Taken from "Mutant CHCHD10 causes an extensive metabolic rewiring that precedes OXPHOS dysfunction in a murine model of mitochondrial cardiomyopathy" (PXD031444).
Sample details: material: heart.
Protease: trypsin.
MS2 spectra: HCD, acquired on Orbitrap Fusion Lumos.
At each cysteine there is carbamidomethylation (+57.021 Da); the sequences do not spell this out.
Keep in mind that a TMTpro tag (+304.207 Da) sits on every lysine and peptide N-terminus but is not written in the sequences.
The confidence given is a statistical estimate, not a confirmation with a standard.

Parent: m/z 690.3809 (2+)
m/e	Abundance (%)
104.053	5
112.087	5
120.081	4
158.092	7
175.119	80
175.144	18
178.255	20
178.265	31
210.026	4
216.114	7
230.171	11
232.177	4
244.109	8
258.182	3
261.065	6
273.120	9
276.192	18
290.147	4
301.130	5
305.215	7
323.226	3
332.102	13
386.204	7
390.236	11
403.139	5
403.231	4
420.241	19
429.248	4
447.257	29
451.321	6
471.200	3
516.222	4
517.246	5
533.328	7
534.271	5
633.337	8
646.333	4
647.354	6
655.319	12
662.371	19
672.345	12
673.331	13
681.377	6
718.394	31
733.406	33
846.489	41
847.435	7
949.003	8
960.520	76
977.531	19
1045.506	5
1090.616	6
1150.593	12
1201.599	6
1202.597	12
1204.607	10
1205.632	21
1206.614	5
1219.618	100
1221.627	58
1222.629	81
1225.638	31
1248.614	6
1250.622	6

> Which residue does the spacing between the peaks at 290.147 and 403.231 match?
Between the peaks lies a gap of 113.084, matching leucine or isoleucine (L/I), for which the residue mass is 113.084.

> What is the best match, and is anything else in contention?
DLEALMLDR
ID confidence: confident

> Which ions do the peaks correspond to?
175.119 y1, 960.520 y8, 846.489 b5, 733.406 b4, 718.394 y6, 1205.632 b8, 662.371 b3, 420.241 b1, 977.531 b6, 273.120 y2-NH3, 386.204 y3-NH3, 847.435 y7, 305.215 whole tag, 158.092 y1-NH3, 533.328 b2, 1090.616 b7, 681.377 parent-H2O++, 647.354 y5, 112.087 R-NH3 immonium, 534.271 y4, 104.053 M immonium, 517.246 y4-NH3, 403.231 y3, 290.147 y2